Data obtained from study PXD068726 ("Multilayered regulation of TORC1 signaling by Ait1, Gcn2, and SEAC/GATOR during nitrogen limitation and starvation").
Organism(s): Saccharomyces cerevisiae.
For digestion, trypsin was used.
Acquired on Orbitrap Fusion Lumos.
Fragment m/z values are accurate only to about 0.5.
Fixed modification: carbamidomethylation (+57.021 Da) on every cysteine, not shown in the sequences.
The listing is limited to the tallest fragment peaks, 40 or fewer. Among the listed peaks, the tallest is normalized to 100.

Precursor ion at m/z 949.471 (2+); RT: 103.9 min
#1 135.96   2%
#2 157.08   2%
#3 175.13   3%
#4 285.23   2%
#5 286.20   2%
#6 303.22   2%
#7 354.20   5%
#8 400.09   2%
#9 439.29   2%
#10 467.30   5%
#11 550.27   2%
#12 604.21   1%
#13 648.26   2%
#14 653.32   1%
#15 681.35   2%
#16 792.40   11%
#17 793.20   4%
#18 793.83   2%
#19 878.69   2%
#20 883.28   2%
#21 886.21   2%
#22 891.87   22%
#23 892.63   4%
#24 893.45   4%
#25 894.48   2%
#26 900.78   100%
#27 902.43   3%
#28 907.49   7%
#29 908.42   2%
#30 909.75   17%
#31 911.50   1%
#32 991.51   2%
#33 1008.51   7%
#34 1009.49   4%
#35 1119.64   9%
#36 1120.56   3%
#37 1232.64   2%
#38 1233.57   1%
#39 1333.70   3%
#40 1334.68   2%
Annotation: 175.13 y1 +R, 303.22 y2 +Q, 792.40 y6, 907.49 y7 +D, 1119.64 y9 +PD, 1232.64 y10 +L, 1333.70 y11 +T, 991.51 b8, 157.08 y1-H2O, 354.20 b3-H3PO4, 467.30 b4-H3PO4, 648.26 b5-H2O, 681.35 b6-H3PO4, 1008.51 b9-H3PO4, 900.78 p-H3PO4++, 908.42 y7 13C, 1009.49 b9-H3PO4 13C, 1120.56 y9 13C, 1233.57 y10 13C, 1334.68 y11 13C
Call: RQS(+79.97)ITLPDDYIVNQR (very high, 98%)
Modified residues: phosphorylation on S3 | Chemical formula: C78H129N24O29P | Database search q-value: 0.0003 | From protein: NAP1-binding protein 2 (NBP2, Q12163) | Residues: 100-114 | Protein's organism: Saccharomyces cerevisiae | Neutral mass: 1896.927 Da | Stretches of unproven order: R1-I4, P7-D8, Y10-N13